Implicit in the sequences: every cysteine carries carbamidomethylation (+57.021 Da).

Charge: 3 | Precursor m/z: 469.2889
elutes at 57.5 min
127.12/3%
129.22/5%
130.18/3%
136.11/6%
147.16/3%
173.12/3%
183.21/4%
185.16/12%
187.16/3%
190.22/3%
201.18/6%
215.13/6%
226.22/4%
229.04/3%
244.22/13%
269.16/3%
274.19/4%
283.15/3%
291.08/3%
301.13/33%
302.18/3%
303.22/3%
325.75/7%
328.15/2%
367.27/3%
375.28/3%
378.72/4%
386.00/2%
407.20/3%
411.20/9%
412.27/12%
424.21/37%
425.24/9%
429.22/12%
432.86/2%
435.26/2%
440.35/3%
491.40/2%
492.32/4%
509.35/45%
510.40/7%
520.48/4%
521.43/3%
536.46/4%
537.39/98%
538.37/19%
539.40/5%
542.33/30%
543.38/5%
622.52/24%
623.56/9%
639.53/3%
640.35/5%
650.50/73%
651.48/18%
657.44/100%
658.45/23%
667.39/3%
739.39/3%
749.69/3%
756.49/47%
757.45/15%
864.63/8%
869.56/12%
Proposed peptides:
1. RPIGILVDLQGPK (very high)
Elemental formula: C64H112N18O17
Explained intensity: 68%
Bond coverage: 9 of 12
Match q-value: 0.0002
Species: Methylorubrum extorquens
Measured neutral mass: 1404.845 Da
Residues the ladder does not order: R1-I3, G4-I5
What each peak is:
147.16	y1
244.22	y2
301.13	y3
325.75	b6++
367.27	b3
375.28	b7++
378.72	y7++
411.20	y4-H2O
412.27	y4-NH3
429.22	y4
432.86	b8++
435.26	y8++
537.39	b5
538.37	b5 isotope
542.33	y5
543.38	y5 isotope
650.50	b6
651.48	b6 isotope
657.44	y6
658.45	y6 isotope
749.69	b7
756.49	y7
757.45	y7 isotope
864.63	b8
869.56	y8

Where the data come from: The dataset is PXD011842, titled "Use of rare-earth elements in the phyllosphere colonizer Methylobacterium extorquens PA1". The origin of the sample is Methylorubrum extorquens PA1. Experimental condition: strain: PA1; material: bacterial cells. Proteins were cut into peptides with trypsin. Spectra were recorded on Orbitrap Fusion using HCD fragmentation. MS2 resolution: low (0.5 m/z tolerance).